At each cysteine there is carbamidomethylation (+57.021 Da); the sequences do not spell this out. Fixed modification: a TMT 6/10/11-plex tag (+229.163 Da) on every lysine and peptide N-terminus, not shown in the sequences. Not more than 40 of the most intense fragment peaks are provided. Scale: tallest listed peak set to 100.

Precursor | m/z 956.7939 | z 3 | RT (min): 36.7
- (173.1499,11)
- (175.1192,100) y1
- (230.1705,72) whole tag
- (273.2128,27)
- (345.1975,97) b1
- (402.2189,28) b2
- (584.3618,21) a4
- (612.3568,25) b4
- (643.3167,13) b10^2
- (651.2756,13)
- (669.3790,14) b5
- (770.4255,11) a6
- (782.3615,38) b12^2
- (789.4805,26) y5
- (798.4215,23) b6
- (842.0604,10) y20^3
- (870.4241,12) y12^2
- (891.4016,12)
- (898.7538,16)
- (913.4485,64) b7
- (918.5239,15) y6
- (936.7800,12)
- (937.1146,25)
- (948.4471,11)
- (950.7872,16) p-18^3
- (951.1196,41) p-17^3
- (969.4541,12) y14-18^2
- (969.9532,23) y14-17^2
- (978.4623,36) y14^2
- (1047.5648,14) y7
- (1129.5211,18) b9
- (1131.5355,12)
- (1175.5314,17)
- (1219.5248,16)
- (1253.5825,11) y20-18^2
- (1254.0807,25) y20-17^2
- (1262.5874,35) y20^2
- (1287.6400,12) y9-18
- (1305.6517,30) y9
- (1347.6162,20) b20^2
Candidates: {"DGPLGEDSERYDEEEEAAKDR": 0.99}
Mods: only the fixed ones; Elemental formula: C113[13C]8H188N30[15N]2O48; Theoretical neutral mass: 2867.3463 Da; Precursor error: +4.7 ppm; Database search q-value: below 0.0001; Protein match: Glycogen [starch] synthase, muscle (Gys1, Q9Z1E4); Residues: 665-685; Taxon: Mus musculus; Residues whose order the peaks leave open: P3-L4, S8-E9, Y11-D12, A17-D20

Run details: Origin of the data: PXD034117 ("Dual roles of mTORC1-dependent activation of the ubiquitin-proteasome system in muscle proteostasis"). The sample under study is from Mus musculus. Proteomics of mouse muscle with chronic mTORC1 stimulation through muscle-specific Tsc1 deletion, with or without PKB/Akt stimulation, compared with controls. The study tests how mTORC1 drives ubiquitin-proteasome system stimulation and muscle atrophy. Conditions of this sample: material: skeletal muscle. The digest was prepared with trypsin. The data come from Q Exactive HF.